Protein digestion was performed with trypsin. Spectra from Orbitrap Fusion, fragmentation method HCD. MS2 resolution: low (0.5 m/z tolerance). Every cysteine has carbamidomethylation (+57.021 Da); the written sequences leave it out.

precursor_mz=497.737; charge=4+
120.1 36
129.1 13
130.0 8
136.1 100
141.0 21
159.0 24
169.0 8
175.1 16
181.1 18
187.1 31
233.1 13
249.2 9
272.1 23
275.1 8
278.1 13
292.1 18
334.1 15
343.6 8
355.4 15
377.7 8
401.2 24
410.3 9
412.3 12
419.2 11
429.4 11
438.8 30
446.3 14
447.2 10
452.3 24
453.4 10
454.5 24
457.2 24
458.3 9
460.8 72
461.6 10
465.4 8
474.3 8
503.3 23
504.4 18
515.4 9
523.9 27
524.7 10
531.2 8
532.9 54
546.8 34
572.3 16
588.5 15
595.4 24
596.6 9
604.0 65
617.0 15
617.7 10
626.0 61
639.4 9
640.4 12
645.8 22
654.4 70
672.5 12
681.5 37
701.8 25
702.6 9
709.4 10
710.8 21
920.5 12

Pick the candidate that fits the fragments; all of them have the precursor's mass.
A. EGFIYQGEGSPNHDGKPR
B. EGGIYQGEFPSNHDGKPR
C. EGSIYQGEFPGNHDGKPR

A; EGFIYQGEGSPNHDGKPR. Count the b and y ions that match: 17 for A, 12 for B and 10 for C.

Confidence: almost certain, 99%
Assigned peaks: 120.1 -> imm. F; 136.1 -> imm. Y; 159.0 -> a2; 169.0 -> b2-H2O; 175.1 -> y1; 187.1 -> b2; 272.1 -> y2; 334.1 -> b3; 457.2 -> y4; 458.3 -> y4 isotope; 532.9 -> y10++; 572.3 -> y5; 626.0 -> y12++; 640.4 -> b12++; 709.4 -> y6; 920.5 -> y8